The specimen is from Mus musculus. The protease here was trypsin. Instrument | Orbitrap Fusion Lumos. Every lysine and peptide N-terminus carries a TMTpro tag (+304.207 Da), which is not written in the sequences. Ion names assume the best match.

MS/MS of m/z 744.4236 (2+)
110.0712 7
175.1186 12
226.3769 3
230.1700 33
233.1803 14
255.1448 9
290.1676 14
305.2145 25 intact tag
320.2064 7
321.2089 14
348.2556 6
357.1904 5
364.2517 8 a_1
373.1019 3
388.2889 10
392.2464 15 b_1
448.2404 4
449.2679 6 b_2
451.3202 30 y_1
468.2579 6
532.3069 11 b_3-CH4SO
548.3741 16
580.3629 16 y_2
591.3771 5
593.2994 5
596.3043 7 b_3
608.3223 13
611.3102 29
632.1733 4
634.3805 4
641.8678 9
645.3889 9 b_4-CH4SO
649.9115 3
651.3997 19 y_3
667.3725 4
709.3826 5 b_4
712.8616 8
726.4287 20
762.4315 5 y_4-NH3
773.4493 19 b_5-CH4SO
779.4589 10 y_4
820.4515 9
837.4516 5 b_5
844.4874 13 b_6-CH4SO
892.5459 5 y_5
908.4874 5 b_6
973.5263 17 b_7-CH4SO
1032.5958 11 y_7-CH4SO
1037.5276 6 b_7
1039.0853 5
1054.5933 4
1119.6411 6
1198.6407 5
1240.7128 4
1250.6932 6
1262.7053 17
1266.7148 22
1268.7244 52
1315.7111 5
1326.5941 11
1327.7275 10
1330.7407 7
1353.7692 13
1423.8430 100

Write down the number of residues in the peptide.
8 residues.

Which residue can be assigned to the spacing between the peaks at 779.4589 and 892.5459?
A gap of 113.0870 fits leucine or isoleucine (L/I), residue mass 113.0841.

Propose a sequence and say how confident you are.
SGM[Oxidation]LQAEK (prob. 99%)

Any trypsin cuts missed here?
None.

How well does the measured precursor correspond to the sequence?
The theoretical m/z is 744.4228, which gives an error of +1.1 ppm.

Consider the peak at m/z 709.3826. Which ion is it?
The ion b_4 gives the peak at m/z 709.3826; it corresponds to the first 4 residues (SGML), charge 1+.

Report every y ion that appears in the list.
y1, y2, y3, y4 and y5.